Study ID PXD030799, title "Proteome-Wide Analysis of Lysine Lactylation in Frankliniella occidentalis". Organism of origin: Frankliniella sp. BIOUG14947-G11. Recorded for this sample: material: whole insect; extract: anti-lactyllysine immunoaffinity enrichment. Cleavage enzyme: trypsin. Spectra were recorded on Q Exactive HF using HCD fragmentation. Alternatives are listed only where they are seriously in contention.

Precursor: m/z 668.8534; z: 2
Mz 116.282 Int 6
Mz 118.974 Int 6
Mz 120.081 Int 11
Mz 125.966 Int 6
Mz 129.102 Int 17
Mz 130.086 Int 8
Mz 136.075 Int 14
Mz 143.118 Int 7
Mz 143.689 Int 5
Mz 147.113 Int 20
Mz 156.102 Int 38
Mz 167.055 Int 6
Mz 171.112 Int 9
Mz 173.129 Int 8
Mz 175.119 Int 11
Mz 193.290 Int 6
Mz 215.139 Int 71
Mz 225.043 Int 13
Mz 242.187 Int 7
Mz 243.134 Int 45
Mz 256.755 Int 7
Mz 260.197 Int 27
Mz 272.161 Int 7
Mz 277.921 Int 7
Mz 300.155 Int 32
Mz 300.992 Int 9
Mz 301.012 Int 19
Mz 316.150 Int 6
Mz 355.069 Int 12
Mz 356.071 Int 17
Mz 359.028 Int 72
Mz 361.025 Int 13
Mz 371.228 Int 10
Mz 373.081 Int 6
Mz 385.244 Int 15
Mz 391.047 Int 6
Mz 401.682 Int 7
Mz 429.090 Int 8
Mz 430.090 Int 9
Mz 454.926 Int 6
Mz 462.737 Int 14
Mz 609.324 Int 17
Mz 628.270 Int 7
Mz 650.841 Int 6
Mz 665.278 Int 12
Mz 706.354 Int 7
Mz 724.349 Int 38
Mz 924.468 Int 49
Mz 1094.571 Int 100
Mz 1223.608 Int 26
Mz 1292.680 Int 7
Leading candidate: IEGLK[+72.0211]DFSDIK
Assignment confidence: fairly high, 90%
Other candidates: none found
Mods: lactylation on K5; Molecular formula: C60H97N13O21; Theoretical neutral mass: 1335.6922 Da; Matched intensity: 58%; Bond coverage: 8 of 10; From protein: Apolipophorins (LOC113210405, A0A9C6UD72); Protein positions: 1848-1858; Precursor neutral mass: 1335.692 Da; Residues whose order the peaks leave open: F7-D9
Peak annotations: 120.081 = imm. F, 129.102 = y1-H2O, 130.086 = y1-NH3, 143.118 = internal GL-CO, 147.113 = y1, 171.112 = internal GL, 215.139 = a2, 242.187 = y2-H2O, 243.134 = b2, 260.197 = y2, 272.161 = a3, 300.155 = b3, 316.150 = internal K[+72.0211]D, 371.228 = internal GLK[+72.0211], 462.737 = y7(2+), 609.324 = y5, 724.349 = y6, 924.468 = y7, 1094.571 = y9, 1223.608 = y10